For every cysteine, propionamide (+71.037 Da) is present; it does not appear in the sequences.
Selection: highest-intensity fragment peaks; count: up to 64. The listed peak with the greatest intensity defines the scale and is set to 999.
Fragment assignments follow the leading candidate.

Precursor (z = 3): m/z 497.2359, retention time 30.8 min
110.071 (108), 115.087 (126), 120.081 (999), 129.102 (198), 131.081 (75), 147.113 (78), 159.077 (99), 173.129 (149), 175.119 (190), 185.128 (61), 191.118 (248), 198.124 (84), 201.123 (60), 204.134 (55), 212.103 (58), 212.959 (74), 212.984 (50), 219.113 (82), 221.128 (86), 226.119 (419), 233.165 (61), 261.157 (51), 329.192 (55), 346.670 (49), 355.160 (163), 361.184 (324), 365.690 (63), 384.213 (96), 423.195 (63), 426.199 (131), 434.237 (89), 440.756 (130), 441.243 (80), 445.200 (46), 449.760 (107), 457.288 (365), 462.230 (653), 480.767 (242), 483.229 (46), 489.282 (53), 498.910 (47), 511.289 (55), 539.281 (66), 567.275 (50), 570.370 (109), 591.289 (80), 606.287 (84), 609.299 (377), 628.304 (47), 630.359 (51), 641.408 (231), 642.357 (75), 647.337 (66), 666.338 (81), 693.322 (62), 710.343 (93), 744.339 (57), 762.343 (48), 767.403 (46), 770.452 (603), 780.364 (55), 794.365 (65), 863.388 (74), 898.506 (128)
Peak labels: 120.081 (F immonium); 462.230 (y4); 609.299 (y5); 361.184 (y3); 175.119 (y1); 159.077 (b2); 710.343 (y6); 606.287 (b6); 591.289 (y5-H2O); 131.081 (a2); 863.388 (b9-H2O); 693.322 (b7); 346.670 (y6-H2O++); 762.343 (b8-H2O); 445.200 (y4-NH3)
Peptide call: TGDKGFSSTFTGER, probability 99%
PTMs: none
Chemical formula: C63H96N18O24
Monoisotopic mass: 1488.6845 Da
Precursor error: +0.9 ppm
Share of listed intensity explained: 37%
Bonds covered: 8 of 13
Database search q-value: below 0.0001
From protein: Corrinoid adenosyltransferase MMAB (MMAB, Q58D49)
Location: 56-69
Protein's organism: Bos taurus
Observed mass: 1488.686 Da
Residues whose order the peaks leave open: T1-G2, D3-F6, G12-E13

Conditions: Sample species: Bos taurus. The protein sample was treated with trypsin for digestion. MS/MS acquired on Q Exactive HF.